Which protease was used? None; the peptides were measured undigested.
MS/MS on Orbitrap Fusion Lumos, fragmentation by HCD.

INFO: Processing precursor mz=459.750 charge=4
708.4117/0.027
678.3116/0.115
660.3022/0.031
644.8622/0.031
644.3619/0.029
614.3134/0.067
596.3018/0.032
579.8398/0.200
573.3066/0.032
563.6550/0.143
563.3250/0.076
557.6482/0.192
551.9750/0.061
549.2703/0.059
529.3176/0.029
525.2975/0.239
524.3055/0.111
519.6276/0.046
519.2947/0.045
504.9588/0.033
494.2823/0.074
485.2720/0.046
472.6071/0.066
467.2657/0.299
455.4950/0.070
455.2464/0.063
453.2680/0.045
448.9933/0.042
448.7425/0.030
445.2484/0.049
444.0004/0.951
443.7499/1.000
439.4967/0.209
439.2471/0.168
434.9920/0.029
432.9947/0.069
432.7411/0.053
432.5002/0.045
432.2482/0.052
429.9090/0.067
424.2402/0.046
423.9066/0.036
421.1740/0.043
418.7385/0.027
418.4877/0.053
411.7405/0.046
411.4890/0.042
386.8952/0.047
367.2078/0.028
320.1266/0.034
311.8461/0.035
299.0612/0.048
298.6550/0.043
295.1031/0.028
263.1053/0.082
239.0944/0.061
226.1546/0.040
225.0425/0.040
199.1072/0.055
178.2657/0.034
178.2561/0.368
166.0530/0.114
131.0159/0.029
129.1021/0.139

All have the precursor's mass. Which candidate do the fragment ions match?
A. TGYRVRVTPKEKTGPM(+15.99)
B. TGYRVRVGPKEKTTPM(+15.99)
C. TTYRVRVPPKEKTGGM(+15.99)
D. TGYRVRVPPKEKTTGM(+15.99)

Best fit: A
Count of matched b and y ions: 17 for A, 6 for B, 3 for C and 4 for D.

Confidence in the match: 99%
Fragment matches: 166.0530 y1; 263.1053 y2; 320.1266 y3; 421.1740 y4; 549.2703 y5; 678.3116 y6; 367.2078 b6++; 467.2657 b8++; 311.8461 b8+++; 579.8398 b10++; 386.8952 b10+++; 644.3619 b11++; 429.9090 b11+++; 708.4117 b12++; 472.6071 b12+++; 525.2975 b14+++; 557.6482 b15+++; 199.1072 y2-CH4SO; 485.2720 y5-CH4SO; 614.3134 y6-CH4SO; 660.3022 y6-H2O; 443.7499 parent-CH4SO++++; 455.2464 parent-H2O++++; 455.4950 parent-NH3++++; 444.0004 parent-CH4SO++++ isotope; 644.8622 b11++ isotope